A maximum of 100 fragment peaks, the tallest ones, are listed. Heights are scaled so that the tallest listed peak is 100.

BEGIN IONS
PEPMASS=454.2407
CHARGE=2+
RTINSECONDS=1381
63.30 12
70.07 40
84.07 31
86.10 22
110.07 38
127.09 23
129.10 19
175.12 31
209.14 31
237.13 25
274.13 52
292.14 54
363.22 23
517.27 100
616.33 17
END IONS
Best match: GPHVPSTGR
Estimated probability: 90%
PTMs: none; Formula: C38H62N14O12; Monoisotopic mass: 906.4672 Da; Mass error: -0.3 ppm; Matched intensity: 79%; Organism: Streptococcus pneumoniae; Residues whose order the peaks leave open: G1-H3, P5-G8
Ions assigned:
y5	517.27
b3	292.14
b3-H2O	274.13
imm. P	70.07
imm. H	110.07
y1	175.12
internal HV-CO	209.14
internal HV	237.13
a2	127.09
y6	616.33

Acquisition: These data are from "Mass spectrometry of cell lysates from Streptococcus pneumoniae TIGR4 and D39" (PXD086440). Species listed for the study: Streptococcus pneumoniae TIGR4 and Streptococcus pneumoniae D39. Protease for the digest: trypsin. The spectra were recorded on Q Exactive HF.